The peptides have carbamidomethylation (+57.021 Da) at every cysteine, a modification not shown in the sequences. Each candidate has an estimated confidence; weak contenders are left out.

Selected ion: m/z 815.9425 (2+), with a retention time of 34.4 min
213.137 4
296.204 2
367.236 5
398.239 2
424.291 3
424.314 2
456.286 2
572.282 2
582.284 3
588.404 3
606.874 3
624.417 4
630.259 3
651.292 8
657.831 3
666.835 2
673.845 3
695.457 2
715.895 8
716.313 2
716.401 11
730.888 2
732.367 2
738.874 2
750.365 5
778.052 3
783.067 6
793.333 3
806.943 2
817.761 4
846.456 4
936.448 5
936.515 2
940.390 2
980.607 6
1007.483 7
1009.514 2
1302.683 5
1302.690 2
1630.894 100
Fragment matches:
m/z 651.292: y6
m/z 750.365: y7
m/z 936.448: y8
m/z 1007.483: y9
m/z 1302.683: y12
m/z 715.895: y13^2+
m/z 624.417: b6
m/z 695.457: b7
m/z 980.607: b9
m/z 806.943: p-H2O^2+
m/z 1630.894: p
m/z 367.236: int PVVA
m/z 716.401: y13^2+ iso1
Candidates:
1) VTKPVVAWVSGTCAR - strong, 90%
Mods: only the fixed ones
Chemical formula: C72H119N21O20S
Calculated monoisotopic mass: 1629.8661 Da
Share of listed intensity explained: 69%
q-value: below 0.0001
Measured neutral mass: 1629.870 Da

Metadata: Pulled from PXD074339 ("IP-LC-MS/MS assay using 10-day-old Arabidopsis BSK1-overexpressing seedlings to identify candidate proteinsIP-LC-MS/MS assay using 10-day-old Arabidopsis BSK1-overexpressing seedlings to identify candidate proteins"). Sampled organism(s): Arabidopsis thaliana. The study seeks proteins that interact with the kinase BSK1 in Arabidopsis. Sample details: material: seedlings; time: 10 days; extract: anti-GFP immunoprecipitation. Enzymatic digestion was performed using trypsin. Fragmentation: CID; instrument: timsTOF Pro.